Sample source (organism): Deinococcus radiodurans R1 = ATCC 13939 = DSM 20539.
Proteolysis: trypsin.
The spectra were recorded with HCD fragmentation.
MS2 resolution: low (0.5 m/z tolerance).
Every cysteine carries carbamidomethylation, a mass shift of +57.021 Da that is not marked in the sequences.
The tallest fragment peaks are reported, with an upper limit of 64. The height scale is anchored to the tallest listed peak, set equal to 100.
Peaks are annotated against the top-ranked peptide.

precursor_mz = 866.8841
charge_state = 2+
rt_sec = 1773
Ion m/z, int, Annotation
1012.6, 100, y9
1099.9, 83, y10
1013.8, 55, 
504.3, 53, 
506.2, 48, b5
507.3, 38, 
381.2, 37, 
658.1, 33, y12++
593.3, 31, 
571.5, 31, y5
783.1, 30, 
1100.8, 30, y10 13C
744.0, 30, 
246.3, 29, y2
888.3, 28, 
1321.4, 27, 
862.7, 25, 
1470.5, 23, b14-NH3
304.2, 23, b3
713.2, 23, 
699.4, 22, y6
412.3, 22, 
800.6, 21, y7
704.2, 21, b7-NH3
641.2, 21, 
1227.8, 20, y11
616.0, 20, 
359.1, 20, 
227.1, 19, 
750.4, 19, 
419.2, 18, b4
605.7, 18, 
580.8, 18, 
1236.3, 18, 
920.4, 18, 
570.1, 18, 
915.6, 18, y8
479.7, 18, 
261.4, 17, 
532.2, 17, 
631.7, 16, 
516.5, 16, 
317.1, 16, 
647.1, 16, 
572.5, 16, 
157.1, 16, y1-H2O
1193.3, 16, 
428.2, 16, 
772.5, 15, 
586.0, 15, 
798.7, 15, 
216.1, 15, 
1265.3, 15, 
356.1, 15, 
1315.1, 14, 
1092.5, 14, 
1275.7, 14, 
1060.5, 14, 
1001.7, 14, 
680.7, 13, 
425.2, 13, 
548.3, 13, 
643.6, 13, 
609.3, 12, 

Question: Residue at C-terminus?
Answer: Arginine, written R.

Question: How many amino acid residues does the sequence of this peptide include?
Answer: Peptide length = 16 residues.

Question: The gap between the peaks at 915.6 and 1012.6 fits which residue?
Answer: Spacing 97.0 -> proline (P), residue mass 97.1.

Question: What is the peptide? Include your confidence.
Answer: TDSDSQSPDTQPEVAR (99%)

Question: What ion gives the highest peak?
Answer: The identity of the m/z 1012.6 peak is y9: the last 9 residues (PDTQPEVAR), charge 1+.

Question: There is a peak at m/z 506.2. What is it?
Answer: m/z 506.2 is b5: the first 5 residues (TDSDS), charge 1+.

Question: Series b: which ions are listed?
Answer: b3, b4 and b5.